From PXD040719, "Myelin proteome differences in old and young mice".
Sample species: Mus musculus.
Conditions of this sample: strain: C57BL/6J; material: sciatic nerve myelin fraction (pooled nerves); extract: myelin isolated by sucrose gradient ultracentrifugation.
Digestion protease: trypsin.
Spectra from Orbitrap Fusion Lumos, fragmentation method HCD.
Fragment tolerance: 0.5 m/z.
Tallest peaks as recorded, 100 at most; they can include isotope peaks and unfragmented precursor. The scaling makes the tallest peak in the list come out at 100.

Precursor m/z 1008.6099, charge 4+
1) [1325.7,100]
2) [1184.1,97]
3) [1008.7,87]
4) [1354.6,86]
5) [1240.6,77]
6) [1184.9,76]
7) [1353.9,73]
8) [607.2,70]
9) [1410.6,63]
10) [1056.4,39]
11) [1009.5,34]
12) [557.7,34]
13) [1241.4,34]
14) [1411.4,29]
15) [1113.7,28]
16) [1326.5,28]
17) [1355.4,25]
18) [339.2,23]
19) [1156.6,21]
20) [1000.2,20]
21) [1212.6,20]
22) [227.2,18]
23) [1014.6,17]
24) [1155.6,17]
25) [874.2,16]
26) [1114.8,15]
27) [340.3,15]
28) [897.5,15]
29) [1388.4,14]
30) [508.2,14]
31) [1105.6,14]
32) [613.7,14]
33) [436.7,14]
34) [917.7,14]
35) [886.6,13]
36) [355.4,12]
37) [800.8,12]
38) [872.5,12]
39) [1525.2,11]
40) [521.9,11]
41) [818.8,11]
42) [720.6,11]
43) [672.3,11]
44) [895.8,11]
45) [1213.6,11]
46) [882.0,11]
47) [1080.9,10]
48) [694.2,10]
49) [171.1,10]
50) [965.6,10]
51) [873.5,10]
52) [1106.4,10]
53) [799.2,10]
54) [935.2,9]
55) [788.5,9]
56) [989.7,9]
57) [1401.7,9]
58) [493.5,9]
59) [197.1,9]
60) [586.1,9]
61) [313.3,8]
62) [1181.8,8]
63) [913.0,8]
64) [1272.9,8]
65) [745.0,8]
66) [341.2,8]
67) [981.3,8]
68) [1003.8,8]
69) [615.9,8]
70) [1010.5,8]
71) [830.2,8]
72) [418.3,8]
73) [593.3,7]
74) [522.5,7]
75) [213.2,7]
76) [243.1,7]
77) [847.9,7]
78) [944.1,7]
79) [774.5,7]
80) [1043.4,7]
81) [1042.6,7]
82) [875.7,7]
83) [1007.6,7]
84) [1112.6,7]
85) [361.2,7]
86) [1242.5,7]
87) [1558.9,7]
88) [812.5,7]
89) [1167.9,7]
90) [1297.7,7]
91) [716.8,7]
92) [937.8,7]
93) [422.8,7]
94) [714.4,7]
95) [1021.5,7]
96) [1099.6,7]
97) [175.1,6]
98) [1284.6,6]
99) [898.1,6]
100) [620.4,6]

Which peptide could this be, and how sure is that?
VPTRYGVVLGAVIGGILGVVLLLLLLFYLIRYCWLR - almost certain, 99%

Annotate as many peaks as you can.
y1 (175.1); y10^2+ (716.8); y12^2+ (830.2); y13^2+ (886.6); y16^2+ (1056.4); y18^2+ (1155.6); y19^2+ (1184.1); y20^2+ (1240.6); y23^2+ (1353.9); y24^2+ (1410.6); b2 (197.1); b8 (872.5); b8^2+ (436.7); b9^2+ (493.5); b10 (1042.6); b10^2+ (521.9); b11 (1113.7); b11^2+ (557.7); b12 (1212.6); b12^2+ (607.2); b13 (1325.7); b15^2+ (720.6); a10 (1014.6); y8-17 or y17^2+ (1105.6); b11 M+1 (1114.8); b12 M+1 (1213.6)